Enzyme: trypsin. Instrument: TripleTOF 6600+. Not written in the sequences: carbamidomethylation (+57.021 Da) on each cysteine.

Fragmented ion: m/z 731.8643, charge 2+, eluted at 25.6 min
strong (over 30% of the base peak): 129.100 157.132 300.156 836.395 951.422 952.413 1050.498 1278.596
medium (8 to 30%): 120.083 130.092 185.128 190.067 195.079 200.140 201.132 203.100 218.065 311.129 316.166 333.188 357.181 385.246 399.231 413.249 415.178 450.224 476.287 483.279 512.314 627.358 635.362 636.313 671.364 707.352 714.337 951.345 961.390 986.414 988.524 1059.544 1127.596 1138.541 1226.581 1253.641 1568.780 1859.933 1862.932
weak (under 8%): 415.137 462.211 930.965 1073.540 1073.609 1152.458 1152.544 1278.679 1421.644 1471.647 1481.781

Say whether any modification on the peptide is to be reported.
None to report.

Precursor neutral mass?
First m/z − 1.00728, then × 2: 1461.714 Da.

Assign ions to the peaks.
{"476.287": "y4", "636.313": "y5 +C", "707.352": "y6 +A", "836.395": "y7 +E", "951.422": "y8 +D", "1050.498": "y9 +V", "1278.596": "y11 +DL", "185.128": "b2 +AI", "300.156": "b3 +D", "512.314": "b5 +LV", "157.132": "a2"}

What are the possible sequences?
AIDLVDEACSTLR (high, 99%)

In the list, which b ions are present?
b2, b3 and b5.

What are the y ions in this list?
y4, y5, y6, y7, y8, y9 and y11.

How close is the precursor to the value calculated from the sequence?
Referenced to the computed m/z of 731.8639, the error is +0.5 ppm.

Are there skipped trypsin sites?
No missed sites.